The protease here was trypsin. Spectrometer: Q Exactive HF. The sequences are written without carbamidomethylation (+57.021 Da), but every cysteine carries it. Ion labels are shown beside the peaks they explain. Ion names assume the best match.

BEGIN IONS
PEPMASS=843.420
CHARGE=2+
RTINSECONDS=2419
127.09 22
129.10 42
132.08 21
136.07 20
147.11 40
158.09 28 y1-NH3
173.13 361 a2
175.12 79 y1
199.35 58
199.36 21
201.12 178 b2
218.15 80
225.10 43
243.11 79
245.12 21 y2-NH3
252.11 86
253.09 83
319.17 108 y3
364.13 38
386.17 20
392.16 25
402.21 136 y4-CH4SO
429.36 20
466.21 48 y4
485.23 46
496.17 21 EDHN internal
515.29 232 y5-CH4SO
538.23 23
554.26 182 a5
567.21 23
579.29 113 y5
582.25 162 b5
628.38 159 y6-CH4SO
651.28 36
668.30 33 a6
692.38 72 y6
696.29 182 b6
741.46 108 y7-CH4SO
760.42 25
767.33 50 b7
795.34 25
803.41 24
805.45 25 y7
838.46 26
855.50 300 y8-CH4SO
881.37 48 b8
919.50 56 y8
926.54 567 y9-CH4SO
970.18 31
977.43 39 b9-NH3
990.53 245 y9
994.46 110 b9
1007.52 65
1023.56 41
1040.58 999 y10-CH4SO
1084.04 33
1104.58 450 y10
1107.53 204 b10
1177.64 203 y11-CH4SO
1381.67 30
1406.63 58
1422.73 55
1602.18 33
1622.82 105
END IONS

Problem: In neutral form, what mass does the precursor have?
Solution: Neutral mass: 1684.825 Da; formula: (m/z − 1.00728) × 2.

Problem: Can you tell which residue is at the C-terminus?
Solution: The residue is arginine (R).

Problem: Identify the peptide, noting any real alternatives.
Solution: SIEDHNANLIIM(+15.99)GSR
Estimated confidence: confident